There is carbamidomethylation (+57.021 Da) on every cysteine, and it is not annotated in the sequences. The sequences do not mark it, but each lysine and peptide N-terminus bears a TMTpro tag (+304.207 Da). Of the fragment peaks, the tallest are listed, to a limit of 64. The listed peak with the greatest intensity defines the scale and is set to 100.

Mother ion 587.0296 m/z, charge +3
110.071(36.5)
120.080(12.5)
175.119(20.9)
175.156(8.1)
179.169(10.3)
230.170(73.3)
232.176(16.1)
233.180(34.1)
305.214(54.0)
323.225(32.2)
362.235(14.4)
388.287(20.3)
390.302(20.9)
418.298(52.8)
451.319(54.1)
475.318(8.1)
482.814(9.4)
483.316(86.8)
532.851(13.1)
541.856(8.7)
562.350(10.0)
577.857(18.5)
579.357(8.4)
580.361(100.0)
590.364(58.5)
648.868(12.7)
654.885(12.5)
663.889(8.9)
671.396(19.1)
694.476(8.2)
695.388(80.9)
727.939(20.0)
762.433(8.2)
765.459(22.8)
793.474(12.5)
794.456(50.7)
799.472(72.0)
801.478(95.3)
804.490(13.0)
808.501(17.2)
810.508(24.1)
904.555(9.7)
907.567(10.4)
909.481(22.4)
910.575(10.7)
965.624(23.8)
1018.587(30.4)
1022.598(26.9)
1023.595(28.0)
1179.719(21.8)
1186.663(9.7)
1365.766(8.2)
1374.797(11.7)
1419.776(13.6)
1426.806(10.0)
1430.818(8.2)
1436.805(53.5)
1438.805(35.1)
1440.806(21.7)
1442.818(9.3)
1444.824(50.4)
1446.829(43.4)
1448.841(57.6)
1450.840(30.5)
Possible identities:
#1 IKDVDEK | 0.99
Mods: only the fixed ones | Formula: C60[13C]21H138N12[15N]6O23 | Bond coverage: 6 of 6 | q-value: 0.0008 | From protein: Serine protease HTRA1 (HTRA1, Q92743)
Matched peaks:
110.071(36.5) <unassigned>
120.080(12.5) <unassigned>
175.119(20.9) <unassigned>
175.156(8.1) <unassigned>
179.169(10.3) <unassigned>
230.170(73.3) <unassigned>
232.176(16.1) <unassigned>
233.180(34.1) <unassigned>
305.214(54.0) <cleaved tag>
323.225(32.2) <unassigned>
362.235(14.4) <unassigned>
388.287(20.3) <unassigned>
390.302(20.9) <a1>
418.298(52.8) <b1>
451.319(54.1) <y1>
475.318(8.1) <unassigned>
482.814(9.4) <unassigned>
483.316(86.8) <b3^2+>
532.851(13.1) <b4^2+>
541.856(8.7) <unassigned>
562.350(10.0) <y2-H2O>
577.857(18.5) <unassigned>
579.357(8.4) <unassigned>
580.361(100.0) <y2>
590.364(58.5) <b5^2+>
648.868(12.7) <unassigned>
654.885(12.5) <b6^2+>
663.889(8.9) <unassigned>
671.396(19.1) <y6^2+>
694.476(8.2) <unassigned>
695.388(80.9) <y3>
727.939(20.0) <unassigned>
762.433(8.2) <internal-KDVD>
765.459(22.8) <unassigned>
793.474(12.5) <unassigned>
794.456(50.7) <y4>
799.472(72.0) <unassigned>
801.478(95.3) <unassigned>
804.490(13.0) <unassigned>
808.501(17.2) <unassigned>
810.508(24.1) <unassigned>
904.555(9.7) <unassigned>
907.567(10.4) <unassigned>
909.481(22.4) <y5>
910.575(10.7) <unassigned>
965.624(23.8) <b3>
1018.587(30.4) <unassigned>
1022.598(26.9) <unassigned>
1023.595(28.0) <unassigned>
1179.719(21.8) <b5>
1186.663(9.7) <unassigned>
1365.766(8.2) <unassigned>
1374.797(11.7) <unassigned>
1419.776(13.6) <unassigned>
1426.806(10.0) <unassigned>
1430.818(8.2) <unassigned>
1436.805(53.5) <unassigned>
1438.805(35.1) <unassigned>
1440.806(21.7) <unassigned>
1442.818(9.3) <unassigned>
1444.824(50.4) <unassigned>
1446.829(43.4) <unassigned>
1448.841(57.6) <unassigned>
1450.840(30.5) <unassigned>

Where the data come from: The analysed material came from Homo sapiens. Cleavage enzyme: trypsin. Fragmentation was carried out by HCD, with Orbitrap Exploris 480 as the instrument.